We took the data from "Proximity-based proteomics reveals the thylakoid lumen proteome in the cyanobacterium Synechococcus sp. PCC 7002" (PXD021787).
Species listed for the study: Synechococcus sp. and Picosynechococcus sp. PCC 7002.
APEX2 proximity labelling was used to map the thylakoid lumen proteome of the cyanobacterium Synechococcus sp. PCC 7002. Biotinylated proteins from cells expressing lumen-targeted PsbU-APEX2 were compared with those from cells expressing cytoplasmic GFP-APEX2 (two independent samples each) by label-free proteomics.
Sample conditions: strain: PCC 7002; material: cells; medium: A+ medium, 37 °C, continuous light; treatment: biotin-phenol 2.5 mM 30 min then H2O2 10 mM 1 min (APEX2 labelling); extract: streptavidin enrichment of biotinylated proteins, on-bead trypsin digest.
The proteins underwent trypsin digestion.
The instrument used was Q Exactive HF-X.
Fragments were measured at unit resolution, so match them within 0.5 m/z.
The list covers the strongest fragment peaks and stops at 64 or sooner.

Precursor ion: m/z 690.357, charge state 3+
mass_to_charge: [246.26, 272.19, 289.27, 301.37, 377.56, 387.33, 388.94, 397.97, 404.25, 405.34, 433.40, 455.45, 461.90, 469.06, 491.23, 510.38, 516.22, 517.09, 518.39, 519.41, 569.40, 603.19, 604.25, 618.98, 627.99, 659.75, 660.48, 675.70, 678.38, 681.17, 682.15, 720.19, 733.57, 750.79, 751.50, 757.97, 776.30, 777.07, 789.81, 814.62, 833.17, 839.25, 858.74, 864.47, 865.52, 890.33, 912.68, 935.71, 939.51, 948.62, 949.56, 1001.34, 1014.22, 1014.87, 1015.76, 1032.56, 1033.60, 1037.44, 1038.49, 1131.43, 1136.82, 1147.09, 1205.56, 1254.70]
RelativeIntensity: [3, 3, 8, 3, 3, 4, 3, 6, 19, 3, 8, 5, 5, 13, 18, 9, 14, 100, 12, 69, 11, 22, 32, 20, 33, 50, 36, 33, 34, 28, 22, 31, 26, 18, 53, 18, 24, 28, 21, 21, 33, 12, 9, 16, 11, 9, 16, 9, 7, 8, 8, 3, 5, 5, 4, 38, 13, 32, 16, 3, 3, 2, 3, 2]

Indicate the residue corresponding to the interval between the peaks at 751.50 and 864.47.
The step is 112.97; leucine or isoleucine (L/I) has residue mass 113.08 and matches it.

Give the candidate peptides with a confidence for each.
TPDRVPQAGDPALFLNMAR, probability 0.99

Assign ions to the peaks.
517.09: y9(2+), 519.41: b10(2+), 751.50: y6, 659.75: b13(2+), 1032.56: y9, 1037.44: b10, 604.25: y5, 733.57: b14(2+), 776.30: b7-H2O, 603.19: b12(2+) or y11(2+), 789.81: b15(2+), 750.79: y14(2+), 491.23: y4, 912.68: b17(2+), 864.47: y7, 1038.49: b10 isotope, 1033.60: y9 isotope, 569.40: b5, 935.71: y8 or y17(2+), 510.38: b10-H2O(2+), 433.40: b8(2+), 397.97: b7(2+), 461.90: b9(2+), 1205.56: b12

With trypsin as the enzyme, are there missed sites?
Uncut after R4; total 1.

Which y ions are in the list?
y4, y5, y6, y7, y9 and y14.

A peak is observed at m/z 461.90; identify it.
Peak at m/z 461.90, assigned b9(2+): the first 9 residues (TPDRVPQAG), charge 2+.

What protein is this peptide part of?
Phycobilisome rod-core linker polypeptide CpcG (cpcG, Q05238, Picosynechococcus sp.), residues 205 to 223.